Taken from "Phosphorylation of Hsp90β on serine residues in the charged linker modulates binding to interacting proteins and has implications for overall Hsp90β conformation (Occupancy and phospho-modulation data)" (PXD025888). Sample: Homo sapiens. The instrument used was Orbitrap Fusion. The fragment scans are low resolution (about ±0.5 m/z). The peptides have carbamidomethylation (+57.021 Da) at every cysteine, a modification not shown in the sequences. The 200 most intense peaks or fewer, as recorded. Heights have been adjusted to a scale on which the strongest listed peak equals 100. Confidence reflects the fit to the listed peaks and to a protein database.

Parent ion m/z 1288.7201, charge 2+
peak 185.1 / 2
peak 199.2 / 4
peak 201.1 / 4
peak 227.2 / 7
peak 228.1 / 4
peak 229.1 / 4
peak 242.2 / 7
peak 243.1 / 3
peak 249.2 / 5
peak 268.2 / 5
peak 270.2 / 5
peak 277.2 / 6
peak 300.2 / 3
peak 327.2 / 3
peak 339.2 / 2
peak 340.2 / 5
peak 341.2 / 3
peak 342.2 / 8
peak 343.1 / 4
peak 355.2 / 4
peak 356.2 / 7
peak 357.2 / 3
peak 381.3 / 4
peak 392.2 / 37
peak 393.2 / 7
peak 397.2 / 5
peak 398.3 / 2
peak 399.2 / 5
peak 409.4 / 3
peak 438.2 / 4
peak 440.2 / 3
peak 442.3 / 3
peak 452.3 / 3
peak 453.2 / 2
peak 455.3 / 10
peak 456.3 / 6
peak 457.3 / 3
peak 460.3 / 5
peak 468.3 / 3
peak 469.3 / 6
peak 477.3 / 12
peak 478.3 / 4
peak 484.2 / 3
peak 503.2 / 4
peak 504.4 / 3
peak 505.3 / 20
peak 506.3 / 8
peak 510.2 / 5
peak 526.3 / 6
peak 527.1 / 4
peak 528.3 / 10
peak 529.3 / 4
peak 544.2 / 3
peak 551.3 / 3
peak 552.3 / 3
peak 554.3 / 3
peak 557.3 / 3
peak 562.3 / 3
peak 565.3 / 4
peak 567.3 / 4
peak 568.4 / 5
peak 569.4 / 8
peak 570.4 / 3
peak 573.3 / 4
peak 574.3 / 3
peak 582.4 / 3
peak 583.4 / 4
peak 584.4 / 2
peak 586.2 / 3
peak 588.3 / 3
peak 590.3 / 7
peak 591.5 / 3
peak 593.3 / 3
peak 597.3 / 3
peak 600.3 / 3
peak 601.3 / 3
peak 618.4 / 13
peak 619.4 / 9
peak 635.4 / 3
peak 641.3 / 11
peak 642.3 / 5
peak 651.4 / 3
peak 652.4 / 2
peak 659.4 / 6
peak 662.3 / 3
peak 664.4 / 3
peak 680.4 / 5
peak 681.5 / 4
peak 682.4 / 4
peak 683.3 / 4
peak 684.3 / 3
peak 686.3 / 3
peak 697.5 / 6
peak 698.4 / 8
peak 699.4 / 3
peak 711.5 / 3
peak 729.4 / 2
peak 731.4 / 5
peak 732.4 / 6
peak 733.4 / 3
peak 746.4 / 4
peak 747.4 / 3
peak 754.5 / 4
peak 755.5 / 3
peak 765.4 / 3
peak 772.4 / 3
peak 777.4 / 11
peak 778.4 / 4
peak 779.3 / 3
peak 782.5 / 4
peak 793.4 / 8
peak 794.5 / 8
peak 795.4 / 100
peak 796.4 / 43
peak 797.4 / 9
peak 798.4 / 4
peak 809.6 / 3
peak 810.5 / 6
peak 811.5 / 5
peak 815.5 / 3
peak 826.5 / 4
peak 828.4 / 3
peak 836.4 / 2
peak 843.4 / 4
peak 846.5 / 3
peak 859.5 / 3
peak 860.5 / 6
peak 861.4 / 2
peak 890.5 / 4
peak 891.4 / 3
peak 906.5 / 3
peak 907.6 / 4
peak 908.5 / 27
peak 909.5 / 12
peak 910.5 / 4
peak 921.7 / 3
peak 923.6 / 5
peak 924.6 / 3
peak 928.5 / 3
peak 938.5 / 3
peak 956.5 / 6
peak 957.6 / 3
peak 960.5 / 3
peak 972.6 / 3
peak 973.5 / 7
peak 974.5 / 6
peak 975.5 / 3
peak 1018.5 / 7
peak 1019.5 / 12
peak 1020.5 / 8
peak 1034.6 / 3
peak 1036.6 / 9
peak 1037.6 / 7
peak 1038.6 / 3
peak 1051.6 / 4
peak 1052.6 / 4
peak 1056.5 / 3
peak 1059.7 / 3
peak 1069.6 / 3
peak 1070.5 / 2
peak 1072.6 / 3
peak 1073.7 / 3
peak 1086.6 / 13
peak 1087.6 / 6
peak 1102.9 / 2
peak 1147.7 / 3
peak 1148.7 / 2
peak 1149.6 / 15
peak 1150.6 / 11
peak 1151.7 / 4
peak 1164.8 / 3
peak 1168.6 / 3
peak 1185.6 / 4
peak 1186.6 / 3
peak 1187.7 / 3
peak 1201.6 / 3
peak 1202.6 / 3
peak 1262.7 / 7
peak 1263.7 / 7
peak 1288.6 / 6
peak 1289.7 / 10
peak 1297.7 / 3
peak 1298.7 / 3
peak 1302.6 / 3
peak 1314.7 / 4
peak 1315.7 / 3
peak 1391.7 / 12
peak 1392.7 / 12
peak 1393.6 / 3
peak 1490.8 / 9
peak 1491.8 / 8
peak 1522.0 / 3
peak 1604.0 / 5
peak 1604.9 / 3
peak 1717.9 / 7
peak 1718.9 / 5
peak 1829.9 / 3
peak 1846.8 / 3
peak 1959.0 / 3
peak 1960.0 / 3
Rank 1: LYDIILQNLVELLQLPGLEEDK[Label:13C(6)15N(2)] (99%)
Formula: C112[13C]6H194N24[15N]2O37 | Calculated mass: 2575.4240 Da | Source protein: Signal recognition particle subunit SRP68 (SRP68, Q9UHB9) | Species: Homo sapiens | Neutral mass: 2575.426 Da | Order not fixed by the main ion series: L1-Y2, D21-K22
Peak labels:
- y2, 270.2
- y3, 399.2
- y4, 528.3
- y5, 641.3
- y6, 698.4
- y7, 795.4
- y8, 908.5
- y9, 1036.6
- y10, 1149.6
- y11, 1262.7
- y12, 1391.7
- y13, 1490.8
- y14, 1604.0
- b2, 277.2
- b3, 392.2
- b4, 505.3
- b5, 618.4
- b6, 731.4
- b7, 859.5
- b8, 973.5
- b9, 1086.6
- b10, 1185.6
- b11, 1314.7
- y4-H2O, 510.2
- y6-H2O, 680.4
- y7-H2O, 777.4
- y8-H2O, 890.5
- y9-NH3, 1019.5
- b5-H2O, 600.3
- b8-NH3, 956.5
- b9-NH3, 1069.6
- b10-NH3, 1168.6
- b11-NH3, 1297.7
- a2, 249.2
- a4, 477.3
- a5, 590.3
- b3 M+1, 393.2
- b4 M+1, 506.3
- y4 M+1, 529.3
- y5 M+1, 642.3
- y6 M+1, 699.4
- y7 M+1, 796.4
- y8 M+1, 909.5
- b8-NH3 M+1, 957.6
- b8 M+1, 974.5
- y9-NH3 M+1, 1020.5
- y9 M+1, 1037.6
- b9-NH3 M+1, 1070.5
- b9 M+1, 1087.6
- y10 M+1, 1150.6
- b10 M+1, 1186.6
- y11 M+1, 1263.7
- b11-NH3 M+1, 1298.7
- b11 M+1, 1315.7
- y12 M+1, 1392.7
- y13 M+1, 1491.8
- y14 M+1, 1604.9